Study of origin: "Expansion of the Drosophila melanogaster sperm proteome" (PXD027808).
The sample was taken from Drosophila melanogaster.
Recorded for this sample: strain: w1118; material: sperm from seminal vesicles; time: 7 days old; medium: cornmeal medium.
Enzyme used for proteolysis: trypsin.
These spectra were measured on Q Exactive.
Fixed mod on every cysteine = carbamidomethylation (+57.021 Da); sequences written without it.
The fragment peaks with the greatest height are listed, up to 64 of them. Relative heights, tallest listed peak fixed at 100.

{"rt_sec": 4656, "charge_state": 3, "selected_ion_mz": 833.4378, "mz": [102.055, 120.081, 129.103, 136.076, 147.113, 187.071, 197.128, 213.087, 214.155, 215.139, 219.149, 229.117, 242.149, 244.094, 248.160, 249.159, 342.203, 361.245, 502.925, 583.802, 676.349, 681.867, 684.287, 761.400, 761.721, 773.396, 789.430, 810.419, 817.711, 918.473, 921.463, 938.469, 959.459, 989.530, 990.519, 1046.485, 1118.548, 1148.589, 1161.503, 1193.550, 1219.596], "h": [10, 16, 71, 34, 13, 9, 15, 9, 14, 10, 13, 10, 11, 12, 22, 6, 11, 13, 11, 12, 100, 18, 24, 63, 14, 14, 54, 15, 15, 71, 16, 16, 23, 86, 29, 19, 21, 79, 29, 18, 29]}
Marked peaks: 147.113 y1 +K | 248.160 y2 +T | 361.245 y3 +I | 676.349 y6 +GEE | 789.430 y7 +L | 918.473 y8 +E | 1118.548 y10 +EA | 1219.596 y11 +T | 242.149 b2 +QL | 810.419 b7 | 583.802 b10++ +QLD | 129.103 y1-H2O | 921.463 b8-NH3 | 1148.589 b10-H2O | 681.867 b12-H2O++ | 214.155 a2 | 187.071 int GE | 197.128 int LT-H2O | 213.087 int PD | 215.139 int LT | 229.117 int LD | 244.094 int DQ | 342.203 int LDL | 102.055 immonium E
Best hit: QLLKPDDQLDLTEAELGEEITK 99%
Molecular formula: C108H180N26O41
Precursor mass error: +4.7 ppm
Bond coverage: 11 of 21
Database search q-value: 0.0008
Species: Drosophila melanogaster
Neutral mass: 2497.292 Da
Order taken from the database: Q1-L2, L3-D7, Q8-D10, E13-A14, G17-E19